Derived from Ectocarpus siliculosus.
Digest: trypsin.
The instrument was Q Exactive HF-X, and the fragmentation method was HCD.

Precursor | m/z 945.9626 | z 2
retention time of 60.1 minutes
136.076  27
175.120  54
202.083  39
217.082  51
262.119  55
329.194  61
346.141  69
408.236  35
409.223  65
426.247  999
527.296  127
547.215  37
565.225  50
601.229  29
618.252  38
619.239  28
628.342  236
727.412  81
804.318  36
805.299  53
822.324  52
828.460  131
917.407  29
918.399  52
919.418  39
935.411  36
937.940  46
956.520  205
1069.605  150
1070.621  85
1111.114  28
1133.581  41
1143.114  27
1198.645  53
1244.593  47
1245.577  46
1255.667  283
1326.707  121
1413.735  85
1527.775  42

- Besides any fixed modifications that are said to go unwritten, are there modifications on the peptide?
  None to report.

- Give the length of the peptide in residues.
  18 residues in total.

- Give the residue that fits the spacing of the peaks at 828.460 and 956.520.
  Difference 128.060, in line with glutamine (Q) (residue mass 128.059).

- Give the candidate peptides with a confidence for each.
  - DTFNSAGEIQTVTTPPGR [very strong, 99%]

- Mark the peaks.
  [(175.120, "y1"), (202.083, "NS internal"), (217.082, "b2"), (262.119, "FN internal"), (329.194, "y3"), (346.141, "b3-H2O"), (408.236, "y4-H2O"), (409.223, "y4-NH3"), (426.247, "y4"), (527.296, "y5"), (547.215, "b5-H2O"), (565.225, "b5"), (618.252, "b6-H2O"), (619.239, "b6-NH3"), (628.342, "y6"), (727.412, "y7"), (804.318, "b8-H2O"), (805.299, "b8-NH3"), (822.324, "b8"), (828.460, "y8"), (917.407, "b9-H2O"), (935.411, "b9"), (956.520, "y9"), (1069.605, "y10"), (1198.645, "y11"), (1245.577, "b12-H2O"), (1255.667, "y12"), (1326.707, "y13"), (1413.735, "y14"), (1527.775, "y15")]

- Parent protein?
  RRM domain-containing protein (Esi_0144_0071, D7FKJ7), residues 222 to 239.

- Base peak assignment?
  Assignment for m/z 426.247: y4, i.e. the last 4 residues (PPGR), charge 1+.